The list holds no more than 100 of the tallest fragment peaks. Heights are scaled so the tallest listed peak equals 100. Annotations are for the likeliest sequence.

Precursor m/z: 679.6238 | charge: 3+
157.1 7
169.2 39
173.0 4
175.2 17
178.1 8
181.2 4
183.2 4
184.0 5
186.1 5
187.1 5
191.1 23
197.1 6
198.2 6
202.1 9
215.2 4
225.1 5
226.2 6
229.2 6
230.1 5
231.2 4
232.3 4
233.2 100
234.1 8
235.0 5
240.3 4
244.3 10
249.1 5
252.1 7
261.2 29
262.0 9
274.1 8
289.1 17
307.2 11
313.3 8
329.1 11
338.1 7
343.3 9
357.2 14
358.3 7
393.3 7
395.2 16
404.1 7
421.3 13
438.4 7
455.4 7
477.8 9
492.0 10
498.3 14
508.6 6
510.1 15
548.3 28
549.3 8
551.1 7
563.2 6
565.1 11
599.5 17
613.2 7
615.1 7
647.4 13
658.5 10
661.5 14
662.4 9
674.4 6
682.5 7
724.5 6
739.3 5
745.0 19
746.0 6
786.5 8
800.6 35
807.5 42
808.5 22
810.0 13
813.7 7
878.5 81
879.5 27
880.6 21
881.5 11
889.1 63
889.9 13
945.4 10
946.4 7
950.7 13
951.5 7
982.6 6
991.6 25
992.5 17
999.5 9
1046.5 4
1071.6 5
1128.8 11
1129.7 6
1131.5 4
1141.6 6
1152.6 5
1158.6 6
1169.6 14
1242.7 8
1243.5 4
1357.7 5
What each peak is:
m/z 175.2: y1+ +R
m/z 548.3: y4+ +NC[Carbamidomethyl]V
m/z 647.4: y5+ +V
m/z 807.5: y6+ +C[Carbamidomethyl]
m/z 878.5: y7+ +A
m/z 991.6: y8+ +L
m/z 1128.8: y9+ +H
m/z 565.1: y9++
m/z 1242.7: y10+ +N
m/z 1357.7: y11+ +D
m/z 745.0: y12++ +M
m/z 889.1: y14++ +C[Carbamidomethyl]Q
m/z 945.4: y15++ +L
m/z 261.2: b2+ +M[Oxidation]L
m/z 421.3: b3+ +C[Carbamidomethyl]
m/z 1046.5: b8+
m/z 233.2: a2+
m/z 393.3: a3+
m/z 808.5: y6+ isotope
m/z 879.5: y7+ isotope
m/z 992.5: y8+ isotope
m/z 1129.7: y9+ isotope
m/z 1243.5: y10+ isotope
Call: M[Oxidation]LC[Carbamidomethyl]QMDNHLAC[Carbamidomethyl]VNC[Carbamidomethyl]VR (very strong)
PTMs: oxidation on M1, carbamidomethylation on C3, carbamidomethylation on C11 and carbamidomethylation on C14; Molecular formula: C79H133N27O26S5; Mass error: -1.1 ppm; Explained intensity: 45%; Source protein: Protein HIRA (HIRA, P54198); Species: Homo sapiens; Residues whose order the peaks leave open: N13-V15

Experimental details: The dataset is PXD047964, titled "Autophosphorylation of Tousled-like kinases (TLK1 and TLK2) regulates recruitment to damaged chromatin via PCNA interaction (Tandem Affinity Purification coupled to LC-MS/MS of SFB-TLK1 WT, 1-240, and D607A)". The material is from Homo sapiens. The study asks how Tousled-like kinases TLK1 and TLK2 are recruited to damaged chromatin and how autophosphorylation regulates this. Tandem affinity purification of SFB-tagged TLK1 wild type, an N-terminal fragment (1-240) and a catalytically inactive mutant (D607A) from transiently transfected HEK293T cells was followed by LC-MS/MS to compare interactors, in technical duplicates. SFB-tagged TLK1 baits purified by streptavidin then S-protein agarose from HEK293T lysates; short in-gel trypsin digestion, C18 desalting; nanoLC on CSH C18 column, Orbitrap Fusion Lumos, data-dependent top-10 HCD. Enzymatic digestion was performed using trypsin. MS used: Orbitrap Fusion Lumos. Expect fragment mass errors of up to 0.5 m/z.